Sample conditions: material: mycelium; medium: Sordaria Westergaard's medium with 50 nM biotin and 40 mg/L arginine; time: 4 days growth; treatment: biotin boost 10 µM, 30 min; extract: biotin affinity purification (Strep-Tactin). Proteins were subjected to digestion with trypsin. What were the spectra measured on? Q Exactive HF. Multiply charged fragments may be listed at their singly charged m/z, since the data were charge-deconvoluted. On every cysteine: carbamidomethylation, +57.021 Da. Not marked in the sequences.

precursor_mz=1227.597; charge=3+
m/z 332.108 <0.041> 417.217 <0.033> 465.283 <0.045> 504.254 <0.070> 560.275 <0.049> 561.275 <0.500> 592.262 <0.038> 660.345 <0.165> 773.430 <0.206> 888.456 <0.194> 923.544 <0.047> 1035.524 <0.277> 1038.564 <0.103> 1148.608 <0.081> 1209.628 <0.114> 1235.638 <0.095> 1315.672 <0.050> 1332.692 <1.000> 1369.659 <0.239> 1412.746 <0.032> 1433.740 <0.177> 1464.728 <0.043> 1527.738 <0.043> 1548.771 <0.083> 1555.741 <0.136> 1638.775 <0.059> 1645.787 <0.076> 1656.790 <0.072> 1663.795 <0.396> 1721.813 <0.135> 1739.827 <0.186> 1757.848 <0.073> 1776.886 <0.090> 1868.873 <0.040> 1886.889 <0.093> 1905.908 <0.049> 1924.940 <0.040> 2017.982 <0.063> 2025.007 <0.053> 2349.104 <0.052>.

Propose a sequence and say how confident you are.
LLTHPTFIDGNCWTTFIDDTPSLFDLVGSQNR (very strong)

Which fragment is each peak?
y3 417.217; y4 504.254; y5 561.275; y6 660.345; y7 773.430; y8 888.456; y9 1035.524; y10 1148.608; y11 1235.638; y12 1332.692; y13 1433.740; y14 1548.771; y15 1663.795; y16 1776.886; y18 2025.007; b4 465.283; b8 923.544; b9 1038.564; b11 1209.628; b12 1369.659; b13 1555.741; b14 1656.790; b15 1757.848; b17 2017.982; b20 2349.104; y12-NH3 1315.672; y15-H2O 1645.787; b14-H2O 1638.775; b15-H2O 1739.827; b16-H2O 1886.889; a13 1527.738; internal DDT 332.108; internal PSLFD 560.275

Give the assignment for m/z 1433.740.
m/z 1433.740 is identified as y13, representing the last 13 residues (TPSLFDLVGSQNR), charge 1+.